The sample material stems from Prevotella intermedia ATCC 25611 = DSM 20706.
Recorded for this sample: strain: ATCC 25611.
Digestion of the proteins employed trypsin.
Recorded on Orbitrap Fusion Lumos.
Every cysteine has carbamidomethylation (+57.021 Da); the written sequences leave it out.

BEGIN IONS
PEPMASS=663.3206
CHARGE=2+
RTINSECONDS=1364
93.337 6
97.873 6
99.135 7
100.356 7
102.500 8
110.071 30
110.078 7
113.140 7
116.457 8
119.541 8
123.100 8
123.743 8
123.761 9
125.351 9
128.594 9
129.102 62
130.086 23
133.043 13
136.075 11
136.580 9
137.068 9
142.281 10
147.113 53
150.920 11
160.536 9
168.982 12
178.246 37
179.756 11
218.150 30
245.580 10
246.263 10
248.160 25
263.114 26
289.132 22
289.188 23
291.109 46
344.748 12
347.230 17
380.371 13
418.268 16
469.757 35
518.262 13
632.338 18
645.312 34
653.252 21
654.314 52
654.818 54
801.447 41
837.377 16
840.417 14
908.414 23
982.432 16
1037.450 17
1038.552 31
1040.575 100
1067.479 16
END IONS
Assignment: (ac)-ETDHGAIAAEAAK
Reliability: 50%
Fragment annotation:
110.071,immonium H
129.102,y1-H2O
130.086,y1-NH3
147.113,y1
218.150,y2
289.188,y3
469.757,y10++
518.262,y11-H2O++
653.252,b6
654.314,precursor-H2O++
654.818,precursor-H2O++ isotope
801.447,y9
837.377,b8
908.414,b9
1037.450,b10